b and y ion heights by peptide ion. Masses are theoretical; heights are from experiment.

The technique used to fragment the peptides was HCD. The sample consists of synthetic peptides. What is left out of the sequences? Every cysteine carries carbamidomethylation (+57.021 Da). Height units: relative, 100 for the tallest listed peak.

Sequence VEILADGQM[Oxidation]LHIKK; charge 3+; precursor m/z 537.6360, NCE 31
147.11 : 35 [y1]
229.12 : 100 [b2]
275.21 : 19 [y2]
342.20 : 19 [b3]
388.29 : 8 [y3]
455.29 : 1 [b4]
485.78 : 20 [y8++]
525.35 : 10 [y4]
543.29 : 18 [y9++]
578.81 : 56 [y10++]
635.35 : 50 [y11++]
641.35 : 2 [b6]
691.89 : 43 [y12++]
732.90 : 5 [b13++]
756.42 : 14 [y13++]
785.47 : 2 [y6]
970.55 : 8 [y8]
1085.58 : 7 [y9]
1156.61 : 10 [y10]
1269.70 : 2 [y11]

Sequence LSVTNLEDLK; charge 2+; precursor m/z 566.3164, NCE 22
147.11 : 12 [y1]
201.12 : 91 [b2]
260.20 : 29 [y2]
300.19 : 11 [b3]
375.22 : 15 [y3]
401.24 : 17 [b4]
416.72 : 3 [y7++]
466.26 : 51 [y8++]
504.27 : 28 [y4]
509.77 : 10 [y9++]
515.28 : 5 [b5]
617.35 : 17 [y5]
628.37 : 4 [b6]
731.39 : 38 [y6]
757.41 : 2 [b7]
832.44 : 100 [y7]
872.44 : 9 [b8]
931.51 : 71 [y8]
985.52 : 1 [b9]
1018.54 : 44 [y9]

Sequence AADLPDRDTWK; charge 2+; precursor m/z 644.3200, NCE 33
143.08 : 21 [b2]
147.11 : 24 [y1]
258.11 : 100 [b3]
333.19 : 9 [y2]
353.19 : 1 [y5++]
371.19 : 5 [b4]
434.24 : 11 [y3]
459.23 : 24 [y7++]
515.77 : 39 [y8++]
549.27 : 2 [y4]
573.28 : 10 [y9++]
608.80 : 8 [y10++]
705.37 : 9 [y5]
820.39 : 4 [y6]
854.40 : 13 [b8]
917.45 : 75 [y7]
955.45 : 13 [b9]
1030.53 : 8 [y8]
1141.53 : 8 [b10]
1145.56 : 10 [y9]

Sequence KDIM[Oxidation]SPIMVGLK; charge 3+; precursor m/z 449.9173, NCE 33
147.11 : 39 [y1]
159.11 : 15 [y3++]
244.13 : 5 [b2]
252.63 : 10 [b4++]
260.20 : 13 [y2]
274.17 : 1 [y5++]
296.14 : 7 [b5++]
317.22 : 55 [y3]
344.67 : 2 [b6++]
357.21 : 36 [b3]
379.24 : 14 [y7++]
401.21 : 8 [b7++]
416.29 : 53 [y4]
547.33 : 100 [y5]
591.28 : 67 [b5]
601.32 : 1 [b11++]
610.32 : 2 [y11++]
660.41 : 28 [y6]
688.33 : 8 [b6]
757.46 : 23 [y7]
801.42 : 15 [b7]
844.50 : 4 [y8]

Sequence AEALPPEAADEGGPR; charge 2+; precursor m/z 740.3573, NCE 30
201.09 : 12 [b2]
272.12 : 37 [b3]
385.21 : 4 [b4]
386.21 : 2 [y4]
499.73 : 8 [y10++]
515.26 : 3 [y5]
548.26 : 100 [y11++]
701.32 : 2 [y7]
772.36 : 3 [y8]
901.40 : 3 [y9]
998.45 : 11 [y10]
1095.51 : 56 [y11]

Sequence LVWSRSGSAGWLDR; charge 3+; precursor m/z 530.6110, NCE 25
175.12 : 1 [y1]
213.16 : 9 [b2]
403.23 : 3 [y3]
552.78 : 2 [y10++]
589.31 : 2 [y4]
596.30 : 8 [y11++]
646.33 : 3 [y5]
689.34 : 100 [y12++]
717.37 : 1 [y6]
738.87 : 11 [y13++]

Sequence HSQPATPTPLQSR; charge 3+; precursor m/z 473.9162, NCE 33
175.12 : 6 [y1]
225.10 : 12 [b2]
225.61 : 9 [b4++]
261.13 : 7 [b5++]
262.15 : 4 [y2]
300.68 : 30 [y5++]
311.65 : 12 [b6++]
353.16 : 59 [b3]
390.21 : 16 [y3]
399.73 : 4 [y7++]
503.29 : 16 [y4]
521.25 : 21 [b5]
600.35 : 100 [y5]
622.29 : 14 [b6]
701.39 : 10 [y6]
798.45 : 34 [y7]
820.39 : 1 [b8]
899.49 : 4 [y8]

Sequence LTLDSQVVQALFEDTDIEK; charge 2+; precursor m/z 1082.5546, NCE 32
147.11 : 14 [y1]
215.14 : 45 [b2]
276.16 : 21 [y2]
389.24 : 27 [y3]
443.25 : 30 [b4]
504.27 : 22 [y4]
530.28 : 10 [b5]
605.31 : 56 [y5]
658.34 : 28 [b6]
720.34 : 43 [y6]
757.41 : 28 [b7]
849.38 : 43 [y7]
856.48 : 9 [b8]
996.45 : 83 [y8]
1055.57 : 9 [b10]
1109.54 : 61 [y9]
1168.66 : 3 [b11]
1180.57 : 82 [y10]
1308.63 : 60 [y11]
1407.70 : 100 [y12]
1506.77 : 42 [y13]
1634.83 : 11 [y14]
1721.86 : 13 [y15]
1836.89 : 7 [y16]

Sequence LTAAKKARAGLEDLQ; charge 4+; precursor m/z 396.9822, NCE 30
147.08 : 36 [y1]
215.14 : 13 [b2]
260.16 : 2 [y2]
286.18 : 4 [b3]
357.21 : 5 [b4]
404.25 : 2 [b12+++]
420.77 : 1 [b8++]
442.59 : 9 [b13+++]
484.80 : 10 [b10++]
541.35 : 10 [b11++]
605.87 : 15 [b12++]
663.38 : 100 [b13++]
719.92 : 1 [b14++]